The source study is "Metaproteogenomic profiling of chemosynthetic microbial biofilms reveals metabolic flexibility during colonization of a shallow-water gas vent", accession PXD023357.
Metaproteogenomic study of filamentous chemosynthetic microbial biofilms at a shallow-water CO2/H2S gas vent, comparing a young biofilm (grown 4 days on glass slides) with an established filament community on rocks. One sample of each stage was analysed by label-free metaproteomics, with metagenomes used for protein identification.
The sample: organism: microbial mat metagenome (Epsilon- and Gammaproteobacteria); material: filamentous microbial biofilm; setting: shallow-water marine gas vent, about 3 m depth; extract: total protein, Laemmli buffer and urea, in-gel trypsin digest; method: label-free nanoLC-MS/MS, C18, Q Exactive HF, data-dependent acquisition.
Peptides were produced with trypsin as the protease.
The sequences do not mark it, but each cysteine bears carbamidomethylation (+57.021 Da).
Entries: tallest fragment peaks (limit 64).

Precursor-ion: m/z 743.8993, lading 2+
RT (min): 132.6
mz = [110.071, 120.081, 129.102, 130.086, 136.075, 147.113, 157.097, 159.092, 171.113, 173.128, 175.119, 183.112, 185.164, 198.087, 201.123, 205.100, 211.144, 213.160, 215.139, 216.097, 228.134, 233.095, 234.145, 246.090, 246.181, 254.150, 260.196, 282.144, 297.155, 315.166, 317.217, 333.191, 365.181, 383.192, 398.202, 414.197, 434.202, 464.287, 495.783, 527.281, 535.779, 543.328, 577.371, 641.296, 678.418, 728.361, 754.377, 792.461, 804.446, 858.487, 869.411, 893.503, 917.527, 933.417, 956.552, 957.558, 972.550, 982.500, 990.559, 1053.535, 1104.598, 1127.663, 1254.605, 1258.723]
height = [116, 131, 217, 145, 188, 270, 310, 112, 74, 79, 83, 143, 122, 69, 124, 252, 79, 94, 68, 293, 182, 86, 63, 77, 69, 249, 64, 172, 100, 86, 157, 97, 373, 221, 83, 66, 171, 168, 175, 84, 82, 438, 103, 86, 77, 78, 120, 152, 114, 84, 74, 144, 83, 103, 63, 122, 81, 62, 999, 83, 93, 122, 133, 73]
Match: MNNPILAIDIGSTK, strong, 90%
Calculated monoisotopic mass: 1485.7861 Da | Precursor mass error: -1.4 ppm | Intensity explained: 12% | Bonds covered: 6 of 13 | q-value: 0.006 | Stretches of unproven order: M1-N2, P4-I5, A7-D9, I10-T13
Peak identities:
129.102	y1-H2O
130.086	y1-NH3
147.113	y1
246.090	b2
804.446	y8
917.527	y9
982.500	b9
1127.663	y11